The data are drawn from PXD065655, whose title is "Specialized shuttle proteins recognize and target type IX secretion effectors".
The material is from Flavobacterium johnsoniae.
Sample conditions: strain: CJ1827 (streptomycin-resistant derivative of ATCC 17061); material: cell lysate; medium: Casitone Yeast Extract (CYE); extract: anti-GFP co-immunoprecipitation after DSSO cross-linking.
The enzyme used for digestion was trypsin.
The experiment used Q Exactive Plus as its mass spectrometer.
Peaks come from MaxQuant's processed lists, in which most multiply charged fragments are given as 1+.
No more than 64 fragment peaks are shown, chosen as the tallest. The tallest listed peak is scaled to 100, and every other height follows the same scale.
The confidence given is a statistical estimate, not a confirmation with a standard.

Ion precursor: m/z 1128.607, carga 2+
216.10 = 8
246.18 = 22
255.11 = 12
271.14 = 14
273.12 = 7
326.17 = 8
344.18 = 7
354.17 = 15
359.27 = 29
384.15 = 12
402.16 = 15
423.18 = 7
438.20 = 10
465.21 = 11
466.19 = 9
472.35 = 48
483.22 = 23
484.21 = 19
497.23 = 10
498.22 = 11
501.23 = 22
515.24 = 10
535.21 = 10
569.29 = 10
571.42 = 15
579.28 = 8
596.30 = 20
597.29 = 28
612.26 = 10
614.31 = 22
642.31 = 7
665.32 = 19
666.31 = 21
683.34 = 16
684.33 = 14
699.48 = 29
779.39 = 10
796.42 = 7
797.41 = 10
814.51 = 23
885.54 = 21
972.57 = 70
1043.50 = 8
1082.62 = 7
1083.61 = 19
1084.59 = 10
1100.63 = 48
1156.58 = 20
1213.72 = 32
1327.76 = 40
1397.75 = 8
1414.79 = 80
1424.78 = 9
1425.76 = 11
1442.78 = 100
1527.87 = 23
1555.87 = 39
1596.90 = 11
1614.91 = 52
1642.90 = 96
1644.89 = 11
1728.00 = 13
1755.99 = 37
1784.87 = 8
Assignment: VGNTELSIS(fo)NLQSADQVLLVK, probability 90%
Calculated mass: 2255.2009 Da | Explained intensity: 71% | Backbone bonds with an ion: 16 of 20 | Measured neutral mass: 2255.199 Da
Peak identities: int. NT = 216.10; y(2) = 246.18; int. GNT-18 = 255.11; b(3) = 271.14; int. GNT = 273.12; int. TEL-18 = 326.17; int. TEL = 344.18; y(3) = 359.27; int. GNTE = 402.16; y(4) = 472.35; b(5)-18 = 483.22; b(5)-17 = 484.21; b(5) = 501.23; y(5) = 571.42; b(6)-18 = 596.30; b(6)-17 = 597.29; b(6) = 614.31; b(7)-18 = 683.34; b(7)-17 = 684.33; y(6) = 699.48; b(8)-18 = 796.42; b(8)-17 = 797.41; y(7) = 814.51; y(8) = 885.54; y(9) = 972.57; b(10) = 1043.50; y(10)-18 = 1082.62; y(10)-17 = 1083.61; y(10) = 1100.63; b(11) = 1156.58; y(11) = 1213.72; y(12) = 1327.76; y(13)-18 = 1424.78; y(13)-17 = 1425.76; y(13) = 1442.78; y(14) = 1555.87; y(15) = 1642.90; y(16) = 1755.99; b(17) = 1784.87